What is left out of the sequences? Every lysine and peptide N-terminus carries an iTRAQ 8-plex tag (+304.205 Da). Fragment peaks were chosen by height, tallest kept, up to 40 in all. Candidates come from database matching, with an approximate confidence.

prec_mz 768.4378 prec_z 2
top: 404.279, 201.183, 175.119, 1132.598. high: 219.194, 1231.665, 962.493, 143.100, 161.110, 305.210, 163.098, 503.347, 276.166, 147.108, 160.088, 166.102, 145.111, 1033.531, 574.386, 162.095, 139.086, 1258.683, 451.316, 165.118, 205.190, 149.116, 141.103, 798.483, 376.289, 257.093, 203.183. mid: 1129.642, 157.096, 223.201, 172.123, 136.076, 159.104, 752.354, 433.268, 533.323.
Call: VVAPLPSYETR
P(correct): 0.99
Elemental formula: C63[13C]7H114N17[15N]O20; Monoisotopic mass: 1534.8662 Da; Error: -3.4 ppm; Intensity explained: 39%; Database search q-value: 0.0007; Protein match: Malonyl-CoA decarboxylase, mitochondrial (A0A3Q1FTB4); Location: 56-66; Taxon: Acanthochromis polyacanthus; Neutral mass: 1534.861 Da; Residues whose order the peaks leave open: P4-L5, P6-E9
Peak identities: [(175.119, "y1"), (276.166, "y2"), (752.354, "y6"), (962.493, "y8"), (1033.531, "y9"), (1132.598, "y10"), (404.279, "b1"), (503.347, "b2"), (574.386, "b3"), (376.289, "a1"), (136.076, "imm. Y"), (305.210, "whole tag")]

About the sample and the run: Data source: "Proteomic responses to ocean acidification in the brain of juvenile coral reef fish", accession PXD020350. The sample analysed here came from Acanthochromis polyacanthus. Cleaved with trypsin. For these measurements the instrument was Q Exactive HF.